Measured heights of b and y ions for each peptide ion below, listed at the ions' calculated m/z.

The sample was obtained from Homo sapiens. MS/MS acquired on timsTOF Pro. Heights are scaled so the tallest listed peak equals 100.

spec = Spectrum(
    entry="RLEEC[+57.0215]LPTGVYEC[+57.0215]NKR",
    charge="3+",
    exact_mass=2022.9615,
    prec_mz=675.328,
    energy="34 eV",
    mass=np.array([435.200, 513.245, 528.278, 528.761, 577.287, 578.295, 612.296, 688.308, 801.392, 869.393, 898.445, 968.462, 1025.483, 1126.531, 1155.583, 1223.584]),
    intensity=np.array([50, 10, 54, 98, 57, 52, 71, 100, 75, 59, 22, 10, 22, 50, 36, 48]),
    assignment=["y6++", "y8++", "b4", "b9++", "y4", "b10++", "y10++", "b5", "b6", "y6", "b7", "y7", "y8", "y9", "b10", "y10"]
)

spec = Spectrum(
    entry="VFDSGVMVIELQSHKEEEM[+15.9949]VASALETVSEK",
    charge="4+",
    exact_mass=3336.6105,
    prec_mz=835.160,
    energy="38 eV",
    mass=np.array([362.171, 363.187, 449.203, 506.225, 563.304, 605.293, 692.346, 736.333, 805.430, 834.388, 835.402, 876.467, 900.453, 963.499, 1034.536, 1077.529, 1103.014, 1195.573, 1252.115, 1301.649]),
    intensity=np.array([100, 43, 30, 11, 24, 16, 83, 62, 49, 41, 27, 40, 59, 32, 49, 12, 47, 31, 26, 54]),
    assignment=["b3", "y3", "b4", "b5", "y5", "b6", "y6", "b7", "y7", "y15++", "b8", "y8", "b16++", "y9", "y10", "b10", "b19++", "y21++", "y22++", "y23++"]
)

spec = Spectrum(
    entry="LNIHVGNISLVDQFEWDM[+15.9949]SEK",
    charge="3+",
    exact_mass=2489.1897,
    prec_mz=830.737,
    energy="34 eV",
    mass=np.array([276.155, 341.218, 363.187, 406.168, 431.251, 470.689, 474.767, 478.277, 510.223, 531.309, 544.224, 577.346, 580.843, 608.253, 625.250, 634.367, 638.356, 665.766, 702.386, 715.301, 748.410, 771.843, 775.920, 811.329, 840.441, 861.494, 940.372, 948.526, 990.994, 1061.610, 1064.512, 1075.497, 1087.440, 1132.039, 1160.679, 1172.549, 1215.499, 1275.706, 1330.526, 1429.594]),
    intensity=np.array([49, 71, 45, 49, 42, 52, 43, 48, 68, 77, 37, 23, 52, 54, 62, 44, 71, 48, 56, 42, 25, 80, 11, 100, 46, 20, 70, 19, 47, 58, 52, 54, 75, 57, 40, 45, 37, 42, 40, 26]),
    assignment=["y2", "b3", "y3", "y6++", "b8++", "y7++", "b9++", "b4", "y4", "b10++", "y8++", "b5", "b11++", "y9++", "y5", "b6", "b12++", "y10++", "b13++", "y11++", "b7", "y12++", "b14++", "y6", "b15++", "b8", "y7", "b9", "b17++", "b10", "b18++", "y18++", "y8", "y19++", "b11", "b20++", "y9", "b12", "y10", "y11"]
)

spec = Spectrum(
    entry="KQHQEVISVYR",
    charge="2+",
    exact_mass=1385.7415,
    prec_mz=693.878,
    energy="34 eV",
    mass=np.array([394.220, 437.251, 522.278, 524.283, 637.367, 651.321, 736.435, 750.389, 865.478, 993.536, 1130.595, 1258.654]),
    intensity=np.array([88, 100, 47, 51, 76, 48, 43, 23, 13, 90, 62, 51]),
    assignment=["b3", "y3", "b4", "y4", "y5", "b5", "y6", "b6", "y7", "y8", "y9", "y10"]
)

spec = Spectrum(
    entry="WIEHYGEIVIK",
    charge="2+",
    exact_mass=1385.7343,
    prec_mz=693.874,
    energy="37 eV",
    mass=np.array([260.197, 300.171, 359.265, 429.213, 472.349, 566.272, 601.392, 658.413, 729.336, 786.357, 821.477, 915.400, 958.536, 1028.484, 1087.578, 1127.552, 1200.662, 1240.636]),
    intensity=np.array([100, 22, 22, 48, 54, 65, 78, 60, 88, 17, 69, 81, 38, 36, 90, 46, 22, 10]),
    assignment=["y2", "b2", "y3", "b3", "y4", "b4", "y5", "y6", "b5", "b6", "y7", "b7", "y8", "b8", "y9", "b9", "y10", "b10"]
)

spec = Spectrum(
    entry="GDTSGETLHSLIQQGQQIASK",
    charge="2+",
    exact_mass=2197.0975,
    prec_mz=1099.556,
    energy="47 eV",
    mass=np.array([305.182, 418.266, 546.325, 648.247, 731.405, 761.331, 859.463, 898.390, 985.422, 987.522, 1098.506, 1100.606, 1211.590, 1300.722, 1524.729]),
    intensity=np.array([60, 88, 34, 93, 100, 33, 46, 23, 53, 78, 54, 14, 48, 12, 11]),
    assignment=["y3", "y4", "y5", "b7", "y7", "b8", "y8", "b9", "b10", "y9", "b11", "y10", "b12", "y12", "b15"]
)